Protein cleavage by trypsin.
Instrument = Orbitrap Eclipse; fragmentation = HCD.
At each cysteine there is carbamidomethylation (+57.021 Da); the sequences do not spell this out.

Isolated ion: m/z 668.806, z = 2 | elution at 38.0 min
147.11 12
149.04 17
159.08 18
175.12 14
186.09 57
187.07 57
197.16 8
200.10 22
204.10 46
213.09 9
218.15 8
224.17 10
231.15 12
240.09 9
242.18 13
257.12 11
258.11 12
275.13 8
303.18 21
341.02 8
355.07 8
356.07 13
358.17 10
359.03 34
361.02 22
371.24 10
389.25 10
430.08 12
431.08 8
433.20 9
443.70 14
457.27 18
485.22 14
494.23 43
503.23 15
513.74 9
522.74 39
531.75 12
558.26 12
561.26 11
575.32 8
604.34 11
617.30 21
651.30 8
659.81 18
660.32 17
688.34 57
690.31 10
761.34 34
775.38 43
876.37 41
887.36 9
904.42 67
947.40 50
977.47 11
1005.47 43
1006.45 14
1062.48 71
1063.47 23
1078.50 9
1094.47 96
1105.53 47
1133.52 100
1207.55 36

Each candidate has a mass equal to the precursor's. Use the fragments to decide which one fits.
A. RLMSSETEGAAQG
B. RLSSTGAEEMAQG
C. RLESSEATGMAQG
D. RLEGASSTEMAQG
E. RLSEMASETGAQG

E, i.e. RLSEMASETGAQG.

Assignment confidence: confident
Matched peaks:
- int AS, 159.08
- y2-H2O, 186.09
- y2-NH3, 187.07
- int AQ, 200.10
- y2, 204.10
- y3-H2O, 257.12
- y3-NH3, 258.11
- y3, 275.13
- int TGAQ, 358.17
- y5, 433.20
- b8-H2O(2+), 443.70
- b9-H2O(2+), 494.23
- b9(2+), 503.23
- b10-H2O(2+), 522.74
- b10(2+), 531.75
- b11-H2O(2+), 558.26
- b5, 617.30
- precursor-H2O(2+), 659.81
- b6, 688.34
- b7, 775.38
- b8, 904.42
- a9, 977.47
- b9, 1005.47
- b10, 1062.48
- a11, 1105.53
- b11, 1133.52
Further peaks fit a co-eluting peptide: KLFADAEEEQR (2+), giving y1 175.12, b2 242.18, y2 303.18, b3 389.25, y4 561.26, y6 761.34, y7 876.37, y8 947.40, y9 1094.47, y10 1207.55